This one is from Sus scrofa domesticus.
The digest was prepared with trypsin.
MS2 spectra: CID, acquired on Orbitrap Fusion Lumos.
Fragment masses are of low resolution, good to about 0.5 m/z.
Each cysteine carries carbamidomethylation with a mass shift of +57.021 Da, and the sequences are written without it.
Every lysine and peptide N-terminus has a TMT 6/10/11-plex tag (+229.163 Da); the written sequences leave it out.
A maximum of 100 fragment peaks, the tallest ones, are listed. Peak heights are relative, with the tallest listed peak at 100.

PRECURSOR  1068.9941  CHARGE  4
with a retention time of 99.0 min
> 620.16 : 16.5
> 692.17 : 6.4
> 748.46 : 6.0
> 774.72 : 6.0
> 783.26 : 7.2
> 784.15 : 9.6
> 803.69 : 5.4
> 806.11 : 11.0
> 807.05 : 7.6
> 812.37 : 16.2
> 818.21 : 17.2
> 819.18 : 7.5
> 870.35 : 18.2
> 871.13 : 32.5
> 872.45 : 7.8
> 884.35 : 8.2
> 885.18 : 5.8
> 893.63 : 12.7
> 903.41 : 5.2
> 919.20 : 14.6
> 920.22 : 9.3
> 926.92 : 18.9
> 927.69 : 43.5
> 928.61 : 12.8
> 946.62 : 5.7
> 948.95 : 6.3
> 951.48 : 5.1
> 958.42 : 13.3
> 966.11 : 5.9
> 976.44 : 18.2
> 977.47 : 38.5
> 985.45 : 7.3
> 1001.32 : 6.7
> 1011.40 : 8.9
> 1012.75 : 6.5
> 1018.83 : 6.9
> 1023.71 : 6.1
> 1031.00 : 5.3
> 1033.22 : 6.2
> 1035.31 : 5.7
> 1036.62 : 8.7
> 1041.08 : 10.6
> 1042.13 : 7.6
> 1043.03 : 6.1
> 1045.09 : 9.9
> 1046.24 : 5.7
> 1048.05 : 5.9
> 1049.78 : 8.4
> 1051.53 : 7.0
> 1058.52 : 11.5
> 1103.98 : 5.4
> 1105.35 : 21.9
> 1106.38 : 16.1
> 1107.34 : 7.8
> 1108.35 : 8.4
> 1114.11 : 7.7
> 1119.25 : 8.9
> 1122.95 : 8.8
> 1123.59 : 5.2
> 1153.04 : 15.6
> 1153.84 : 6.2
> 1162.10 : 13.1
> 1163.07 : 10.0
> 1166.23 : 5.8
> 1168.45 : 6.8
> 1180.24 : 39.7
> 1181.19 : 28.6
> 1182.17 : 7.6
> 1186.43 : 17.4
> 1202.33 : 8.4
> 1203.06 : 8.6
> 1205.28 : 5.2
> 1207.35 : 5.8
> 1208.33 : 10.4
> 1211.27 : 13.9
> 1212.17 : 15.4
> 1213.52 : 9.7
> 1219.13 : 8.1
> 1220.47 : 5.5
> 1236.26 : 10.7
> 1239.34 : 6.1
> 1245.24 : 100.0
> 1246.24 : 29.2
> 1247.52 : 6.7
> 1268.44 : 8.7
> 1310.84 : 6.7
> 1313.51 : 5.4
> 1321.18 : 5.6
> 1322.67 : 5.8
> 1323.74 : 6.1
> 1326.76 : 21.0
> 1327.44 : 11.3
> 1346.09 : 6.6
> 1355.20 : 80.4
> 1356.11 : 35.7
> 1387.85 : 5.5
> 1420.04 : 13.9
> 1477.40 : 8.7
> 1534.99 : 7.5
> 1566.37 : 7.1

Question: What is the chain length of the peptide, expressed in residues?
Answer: Residue count: 33.

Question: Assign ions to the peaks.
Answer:
870.35 y13++
926.92 y14++ +L
1058.52 y16++ +YV
1122.95 y17++ +E
1180.24 y18++ +D
1186.43 y29+++
620.16 b3 +DCD
818.21 b5 +PT
919.20 b6 +T
1105.35 b8 +GE
976.44 y15++ or b7
819.18 b5 isotope
920.22 b6 isotope
1106.38 b8 isotope

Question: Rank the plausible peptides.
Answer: DCDPTTGETDDEGYEDEYVLEDLEVTIADHIQK
Assignment confidence: 0.99

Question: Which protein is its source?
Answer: Coatomer subunit gamma (A0A8D0RMQ5), residues 790 to 822 (shared; other genes: 10).

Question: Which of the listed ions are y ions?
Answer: y13, y14, y16, y17, y18 and y29.

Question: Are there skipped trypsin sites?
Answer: There are none.

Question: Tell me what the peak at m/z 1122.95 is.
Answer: The peak at m/z 1122.95 belongs to y17++, i.e. the last 17 residues (EYVLEDLEVTIADHIQK), charge 2+.